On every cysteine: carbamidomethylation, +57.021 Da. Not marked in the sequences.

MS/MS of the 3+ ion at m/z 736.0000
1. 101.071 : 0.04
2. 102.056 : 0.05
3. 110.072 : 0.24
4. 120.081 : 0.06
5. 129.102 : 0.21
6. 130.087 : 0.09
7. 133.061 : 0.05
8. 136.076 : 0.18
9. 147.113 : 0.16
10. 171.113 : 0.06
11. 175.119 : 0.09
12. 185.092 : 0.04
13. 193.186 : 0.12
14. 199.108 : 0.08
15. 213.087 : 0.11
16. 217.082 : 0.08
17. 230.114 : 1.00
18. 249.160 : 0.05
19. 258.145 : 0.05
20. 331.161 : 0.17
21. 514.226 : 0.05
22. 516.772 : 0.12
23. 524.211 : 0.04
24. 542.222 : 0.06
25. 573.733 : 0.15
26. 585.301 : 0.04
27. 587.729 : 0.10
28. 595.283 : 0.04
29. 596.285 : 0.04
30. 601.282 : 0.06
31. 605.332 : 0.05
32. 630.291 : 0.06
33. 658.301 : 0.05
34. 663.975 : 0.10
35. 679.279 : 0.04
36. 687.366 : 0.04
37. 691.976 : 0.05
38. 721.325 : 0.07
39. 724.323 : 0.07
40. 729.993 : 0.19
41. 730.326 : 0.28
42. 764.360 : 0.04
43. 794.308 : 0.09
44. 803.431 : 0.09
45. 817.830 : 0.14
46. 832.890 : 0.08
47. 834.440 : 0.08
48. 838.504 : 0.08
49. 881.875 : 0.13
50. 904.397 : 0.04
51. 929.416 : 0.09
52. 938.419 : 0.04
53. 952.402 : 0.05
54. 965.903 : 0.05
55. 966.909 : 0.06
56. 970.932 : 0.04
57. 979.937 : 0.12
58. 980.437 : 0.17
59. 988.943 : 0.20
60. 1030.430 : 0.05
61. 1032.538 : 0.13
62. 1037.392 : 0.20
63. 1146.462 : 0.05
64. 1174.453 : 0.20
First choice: TDTSHHDQDHPTFN[+0.9840]KITPN [99%]
Modified residues: deamidation on N14
Chemical formula: C93H136N28O35
Calculated mass: 2204.9723 Da
Bonds covered: 14 of 18
Source protein: Alpha-1-antitrypsin (SERPINA1, P01009)
Protein positions: 35-53
Observed mass: 2204.978 Da
Ion assignments: Q immonium 101.071, H immonium 110.072, F immonium 120.081, y1 133.061, internal PT-CO 171.113, internal PT 199.108, y2-NH3 213.087, b2 217.082, y2 230.114, y3 331.161, a5 514.226, y9^2+ 516.772, b5-H2O 524.211, b5 542.222, y10^2+ 585.301, b10^2+ 587.729, y16^3+ 630.291, y17^3+ 663.975, b6 679.279, y6 687.366, p-H2O^3+ 729.993, p-NH3^3+ 730.326, y13^2+ 764.360, b7 794.308, b14^2+ 817.830, y14^2+ 832.890, y7 834.440, b15^2+ 881.875, b16-H2O^2+ 929.416, b16^2+ 938.419, b17-H2O^2+ 979.937, b17-NH3^2+ 980.437, b17^2+ 988.943, y9 1032.538, b9 1037.392, a10 1146.462, b10 1174.453

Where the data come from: The sample was prepared from Homo sapiens. Experimental condition: material: blood plasma; clinical group: obesity; extract: undepleted plasma digest. Fragmentation technique: HCD.